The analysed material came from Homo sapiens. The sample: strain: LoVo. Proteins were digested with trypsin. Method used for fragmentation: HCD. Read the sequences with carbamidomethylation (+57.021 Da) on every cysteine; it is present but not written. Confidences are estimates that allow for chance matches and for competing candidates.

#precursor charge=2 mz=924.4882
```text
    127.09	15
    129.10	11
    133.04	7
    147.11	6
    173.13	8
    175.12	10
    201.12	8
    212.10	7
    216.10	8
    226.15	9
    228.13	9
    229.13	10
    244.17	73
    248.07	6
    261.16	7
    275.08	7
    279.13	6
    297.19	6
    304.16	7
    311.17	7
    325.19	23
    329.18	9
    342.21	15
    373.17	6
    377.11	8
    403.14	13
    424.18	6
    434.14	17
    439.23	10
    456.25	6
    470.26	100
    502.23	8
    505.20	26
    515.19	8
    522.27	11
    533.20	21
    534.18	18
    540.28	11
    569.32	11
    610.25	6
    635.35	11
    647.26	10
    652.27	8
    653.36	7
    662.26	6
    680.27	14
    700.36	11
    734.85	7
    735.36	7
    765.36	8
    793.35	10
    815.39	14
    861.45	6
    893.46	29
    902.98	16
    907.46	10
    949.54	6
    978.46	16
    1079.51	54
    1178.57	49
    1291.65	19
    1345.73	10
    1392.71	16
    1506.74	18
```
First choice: [Carbamyl]-KGINTLVTYDMVPEPK, 90%
PTMs: carbamylation on the N-terminus
Precursor error: +6.5 ppm
Intensity explained: 59%
Bond coverage: 13 of 15
Protein: Cytochrome c oxidase subunit 5A, mitochondrial (COX5A, P20674)
Order taken from the database: K1-G2, P13-E14
Ions assigned:
129.10 → y1-H2O
147.11 → y1
173.13 → int VT-CO
201.12 → int VT
212.10 → b2-NH3
216.10 → int NT
226.15 → y2-H2O
228.13 → int IN
229.13 → b2
244.17 → y2
311.17 → int INT-H2O
325.19 → b3-NH3
329.18 → int INT
342.21 → b3
439.23 → b4-NH3
456.25 → b4
470.26 → y4
540.28 → b5-NH3
569.32 → y5
653.36 → b6-NH3
700.36 → y6
815.39 → y7
978.46 → y8
1079.51 → y9
1178.57 → y10
1291.65 → y11
1392.71 → y12
1506.74 → y13